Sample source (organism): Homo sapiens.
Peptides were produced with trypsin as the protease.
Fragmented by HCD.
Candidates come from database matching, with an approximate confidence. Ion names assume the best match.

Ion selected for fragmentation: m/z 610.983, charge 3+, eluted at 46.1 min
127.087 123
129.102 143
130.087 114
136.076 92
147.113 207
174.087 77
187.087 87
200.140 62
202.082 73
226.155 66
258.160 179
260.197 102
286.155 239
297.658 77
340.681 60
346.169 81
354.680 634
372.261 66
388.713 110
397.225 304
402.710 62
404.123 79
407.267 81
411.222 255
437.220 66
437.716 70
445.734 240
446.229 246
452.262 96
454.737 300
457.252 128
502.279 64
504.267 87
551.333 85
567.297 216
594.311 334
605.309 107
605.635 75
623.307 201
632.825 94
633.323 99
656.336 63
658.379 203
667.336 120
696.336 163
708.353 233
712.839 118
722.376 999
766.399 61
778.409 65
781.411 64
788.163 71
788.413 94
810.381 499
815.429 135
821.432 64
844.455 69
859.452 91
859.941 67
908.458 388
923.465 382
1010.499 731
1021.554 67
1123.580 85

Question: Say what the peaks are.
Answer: {"y1-H2O+": 129.102, "y1-NH3+": 130.087, "y1+": 147.113, "a2+": 174.087, "b2+": 202.082, "y2+": 260.197, "b5++": 297.658, "b6-NH3++": 346.169, "b6++": 354.680, "b7-NH3++": 402.710, "internal-NEC(+57.02)": 404.123, "y3+": 407.267, "b7++": 411.222, "b8-H2O++": 445.734, "b8-NH3++": 446.229, "b8++": 454.737, "b4+": 457.252, "b9-H2O++": 502.279, "y4+": 567.297, "b5+": 594.311, "prec-NH3+++": 605.309, "b11++": 632.825, "b11++ isotope": 633.323, "y5+": 696.336, "b6+": 708.353, "b12++": 712.839, "y6+": 810.381, "y13++": 815.429, "b7+": 821.432, "y7+": 923.465, "y8+": 1010.499, "b9+": 1021.554, "y9+": 1123.580}

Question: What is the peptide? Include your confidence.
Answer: NSVRHNLSLNEC(+57.02)FIK, probability 99%